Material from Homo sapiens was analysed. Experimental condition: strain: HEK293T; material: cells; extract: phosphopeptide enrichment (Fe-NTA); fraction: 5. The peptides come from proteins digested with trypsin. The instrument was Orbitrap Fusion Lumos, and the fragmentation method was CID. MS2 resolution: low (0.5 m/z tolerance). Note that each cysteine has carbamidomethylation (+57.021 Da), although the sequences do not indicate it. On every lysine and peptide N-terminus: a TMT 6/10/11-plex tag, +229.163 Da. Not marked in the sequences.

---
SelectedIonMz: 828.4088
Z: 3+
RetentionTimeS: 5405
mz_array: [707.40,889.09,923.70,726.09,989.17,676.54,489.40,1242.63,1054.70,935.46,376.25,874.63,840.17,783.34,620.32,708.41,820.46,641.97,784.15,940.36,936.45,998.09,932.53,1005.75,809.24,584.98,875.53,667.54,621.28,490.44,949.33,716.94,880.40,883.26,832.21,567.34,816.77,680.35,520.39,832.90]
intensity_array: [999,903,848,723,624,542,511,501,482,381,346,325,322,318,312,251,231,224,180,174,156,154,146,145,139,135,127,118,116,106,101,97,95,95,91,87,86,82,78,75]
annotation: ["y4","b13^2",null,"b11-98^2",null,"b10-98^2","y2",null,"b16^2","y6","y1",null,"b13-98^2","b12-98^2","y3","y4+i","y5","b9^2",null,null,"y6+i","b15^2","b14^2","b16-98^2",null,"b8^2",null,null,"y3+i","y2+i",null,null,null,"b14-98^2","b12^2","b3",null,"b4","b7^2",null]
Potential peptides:
1) SHILEDDENS[+79.9663]VDISMLK	0.99
Modifications: phosphorylation on S10
Formula: C97[13C]8H174N23[15N]2O39PS
Monoisotopic mass: 2482.2068 Da
Protein: WD repeat and HMG-box DNA-binding protein 1 (WDHD1, O75717)
Position in protein: 374-390
Organism: Homo sapiens
Precursor neutral mass: 2482.205 Da